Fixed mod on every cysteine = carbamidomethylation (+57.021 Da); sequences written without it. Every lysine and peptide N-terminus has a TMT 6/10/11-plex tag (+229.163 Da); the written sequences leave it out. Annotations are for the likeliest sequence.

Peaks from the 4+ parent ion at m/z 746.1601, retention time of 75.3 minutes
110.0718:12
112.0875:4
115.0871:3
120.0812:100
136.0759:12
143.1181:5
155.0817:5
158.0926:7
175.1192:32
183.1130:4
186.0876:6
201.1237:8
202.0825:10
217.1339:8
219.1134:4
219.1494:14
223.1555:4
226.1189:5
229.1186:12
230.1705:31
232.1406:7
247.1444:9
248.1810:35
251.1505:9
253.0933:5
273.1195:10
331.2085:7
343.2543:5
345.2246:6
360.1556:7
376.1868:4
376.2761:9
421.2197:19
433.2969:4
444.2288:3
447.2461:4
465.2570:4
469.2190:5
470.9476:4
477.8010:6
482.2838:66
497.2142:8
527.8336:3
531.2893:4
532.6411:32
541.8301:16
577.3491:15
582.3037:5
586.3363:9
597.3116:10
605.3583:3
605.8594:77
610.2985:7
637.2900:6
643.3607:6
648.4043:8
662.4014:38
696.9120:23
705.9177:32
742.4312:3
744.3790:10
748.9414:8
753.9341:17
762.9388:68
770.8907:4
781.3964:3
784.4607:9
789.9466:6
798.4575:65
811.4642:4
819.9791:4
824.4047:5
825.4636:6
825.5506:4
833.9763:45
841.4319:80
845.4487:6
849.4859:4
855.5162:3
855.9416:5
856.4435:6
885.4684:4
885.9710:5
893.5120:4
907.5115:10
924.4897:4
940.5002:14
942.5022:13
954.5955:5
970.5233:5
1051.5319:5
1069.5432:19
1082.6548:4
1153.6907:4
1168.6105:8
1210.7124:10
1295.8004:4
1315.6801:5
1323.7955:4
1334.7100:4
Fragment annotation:
  175.1192 y1
  232.1406 y2
  345.2246 y3
  482.2838 y4
  597.3116 y5
  744.3790 y6
  841.4319 y7
  421.2197 y7++
  940.5002 y8
  1069.5432 y9
  1168.6105 y10
  1315.6801 y11
  825.5506 b5
  954.5955 b6
  477.8010 b6++
  1082.6548 b7
  541.8301 b7++
  1153.6907 b8
  577.3491 b8++
  1210.7124 b9
  605.8594 b9++
  1323.7955 b10
  662.4014 b10++
  705.9177 b11++
  762.9388 b12++
  798.4575 b13++
  833.9763 b14++
  907.5115 b15++
  158.0926 y1-NH3
  465.2570 y4-NH3
  824.4047 y7-NH3
  1051.5319 y9-H2O
  696.9120 b11-H2O++
  753.9341 b12-H2O++
  789.9466 b13-NH3++
  825.4636 b14-NH3++
  1295.8004 a10
  183.1130 int(IS-H2O)
  186.0876 int(NA)
  201.1237 int(IS)
  202.0825 int(SN)
  219.1134 int(AF)
  219.1494 int(FV-CO)
  223.1555 int(HL-CO)
  229.1186 int(VE)
  247.1444 int(FV)
  251.1505 int(HL)
  253.0933 int(DH)
  273.1195 int(SNA)
  360.1556 int(PFD)
  376.1868 int(FVE)
  497.2142 int(PFDH)
  610.2985 int(PFDHL)
  110.0718 H immonium
  112.0875 R-NH3 immonium
  120.0812 F immonium
  230.1705 intact tag
Best match: VRQLVEQAGISNAAFVEVPFDHLGR, 99%
Molecular formula: C131[13C]4H214N37[15N]O38; Error: +0.9 ppm; Cleavages seen: 20 of 24
Further peaks fit a co-eluting peptide: LQGDVLFSLDR, charge 2, m/z 746.42; its peaks: b4 643.3607, b5 742.4312, y7 849.4859, b6 855.5162

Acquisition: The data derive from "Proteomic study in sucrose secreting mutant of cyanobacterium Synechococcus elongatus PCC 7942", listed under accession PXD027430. Sample origin: Synechococcus elongatus PCC 7942 = FACHB-805. Proteomic analysis of a Synechococcus elongatus PCC 7942 strain engineered for inducible sucrose secretion, to see how sucrose export changes the proteome. Samples were TMT-labelled and pooled, so the single run holds several conditions mixed together. Recorded for this sample: strain: PCC 7942. Cleavage enzyme: trypsin. Acquisition instrument: Q Exactive HF.